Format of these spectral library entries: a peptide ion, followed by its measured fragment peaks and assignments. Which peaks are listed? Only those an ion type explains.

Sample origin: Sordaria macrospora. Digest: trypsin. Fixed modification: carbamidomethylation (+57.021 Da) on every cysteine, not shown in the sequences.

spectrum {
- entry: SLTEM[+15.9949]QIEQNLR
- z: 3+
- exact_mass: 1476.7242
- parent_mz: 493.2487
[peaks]
- 102.053 6% <Imm-E>
- 173.128 80% <a2>
- 175.119 17% <y1>
- 201.123 21% <b2>
- 203.103 4% <internal TE-CO>
- 231.098 5% <internal TE>
- 276.101 12% <internal M[+15.9949]Q>
- 288.203 5% <y2>
- 378.132 5% <internal TEM[+15.9949]>
- 402.244 14% <y3>
- 413.204 5% <b4-H2O>
- 506.188 7% <internal TEM[+15.9949]Q>
- 512.296 5% <y4-H2O>
- 513.276 10% <y4-NH3>
- 530.304 47% <y4>
- 560.238 5% <b5-H2O>
- 641.336 20% <y5-H2O>
- 642.319 8% <y5-NH3>
- 659.345 100% <y5>
- 688.293 11% <b6-H2O>
- 706.306 6% <b6>
- 772.432 22% <y6>
- 883.456 7% <y7-NH3>
- 900.489 9% <y7>
}
Est. probability: 99%

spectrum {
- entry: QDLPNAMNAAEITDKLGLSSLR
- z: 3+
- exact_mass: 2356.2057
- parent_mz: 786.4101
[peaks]
- 175.119 10% <y1>
- 212.103 36% <internal PN>
- 216.097 10% <a2>
- 226.082 29% <b2-H2O>
- 227.065 23% <b2-NH3>
- 244.092 100% <b2>
- 283.140 38% <internal PNA>
- 339.166 18% <b3-H2O>
- 340.148 12% <b3-NH3>
- 357.176 69% <b3>
- 462.266 20% <y4>
- 622.284 17% <b6-NH3>
- 632.372 75% <y6>
- 745.456 47% <y7>
- 780.738 19% <precursor-NH3(3+)>
- 873.552 47% <y8>
- 988.578 31% <y9>
- 1001.030 24% <y19(2+)>
- 1089.625 62% <y10>
- 1137.496 17% <b11-H2O>
- 1202.706 51% <y11>
- 1331.754 21% <y12>
- 1402.788 42% <y13>
- 1984.010 31% <y19-NH3>
}
Est. probability: 99%

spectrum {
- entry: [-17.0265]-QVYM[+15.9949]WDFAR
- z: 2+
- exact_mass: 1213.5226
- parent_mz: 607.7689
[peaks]
- 120.081 15% <Imm-F>
- 136.076 95% <Imm-Y>
- 159.091 6% <Imm-W>
- 175.119 21% <y1>
- 183.113 7% <a2>
- 246.157 4% <y2>
- 311.106 3% <internal YM[+15.9949]>
- 346.177 4% <a3>
- 374.170 36% <b3>
- 393.224 35% <y3>
- 508.250 38% <y4>
- 521.210 5% <b4>
- 575.769 15% <precursor-CH4SO(2+)>
- 677.307 4% <y5-NH3>
- 694.330 100% <y5>
- 777.367 26% <y6-CH4SO>
- 841.359 17% <y6>
}
Est. probability: 98%

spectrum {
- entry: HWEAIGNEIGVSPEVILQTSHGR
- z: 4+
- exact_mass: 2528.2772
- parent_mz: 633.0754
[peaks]
- 185.128 21% <internal AI>
- 199.108 8% <internal PE-CO>
- 227.103 27% <internal PE>
- 314.133 14% <internal SPE>
- 324.146 25% <b2>
- 326.171 23% <internal PEV>
- 413.202 8% <internal VSPE>
- 439.253 10% <internal PEVI>
- 456.231 21% <y4>
- 524.223 43% <b4>
- 557.277 25% <y5>
- 609.314 9% <a5>
- 637.307 54% <b5>
- 685.336 49% <y6>
- 694.328 28% <b6>
- 798.421 100% <y7>
- 808.375 37% <b7>
- 911.503 92% <y8>
- 937.420 73% <b8>
- 1236.677 59% <y11>
- 1323.698 51% <y12>
- 1479.798 27% <y14>
}
Est. probability: 99%

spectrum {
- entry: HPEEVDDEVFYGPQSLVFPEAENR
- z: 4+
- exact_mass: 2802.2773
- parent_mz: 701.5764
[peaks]
- 226.119 10% <internal PQ>
- 227.102 3% <internal PE>
- 235.120 5% <b2>
- 283.141 8% <internal GPQ>
- 289.161 8% <y2>
- 295.140 5% <internal PQS-H2O>
- 313.151 5% <internal PQS>
- 346.150 3% <b3-H2O>
- 370.174 3% <internal GPQS>
- 418.203 3% <y3>
- 489.240 13% <y4>
- 592.270 5% <b5>
- 618.285 11% <y5>
- 707.297 4% <b6>
- 715.336 100% <y6>
- 804.312 5% <b7-H2O>
- 822.327 9% <b7>
- 862.406 56% <y7>
- 933.361 11% <b8-H2O>
- 951.367 46% <b8>
- 961.477 31% <y8>
- 1032.427 9% <b9-H2O>
- 1050.435 40% <b9>
- 1074.563 4% <y9>
- 1161.597 12% <y10>
- 1197.508 22% <b10>
- 1360.580 7% <b11>
- 1417.594 5% <b12>
- 1418.587 7% <b12 isotope>
}
Est. probability: 99%

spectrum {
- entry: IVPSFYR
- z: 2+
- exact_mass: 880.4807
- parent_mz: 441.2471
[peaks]
- 70.066 69% <Imm-P>
- 86.097 100% <Imm-L/I>
- 120.081 14% <Imm-F>
- 136.075 6% <Imm-Y>
- 157.097 11% <internal PS-CO>
- 167.081 2% <internal PS-H2O>
- 175.119 15% <y1>
- 185.092 10% <internal PS>
- 185.165 89% <a2>
- 213.159 25% <b2>
- 314.149 4% <internal PSF-H2O>
- 321.155 2% <y2-NH3>
- 326.165 2% <y5-H2O(2+)>
- 332.161 3% <internal PSF>
- 335.170 64% <y5(2+)>
- 338.182 4% <y2>
- 468.226 2% <y3-NH3>
- 485.251 23% <y3>
- 554.274 2% <y4-H2O>
- 572.284 64% <y4>
- 651.325 6% <y5-H2O>
- 652.308 4% <y5-NH3>
- 669.336 87% <y5>
}
Est. probability: 99%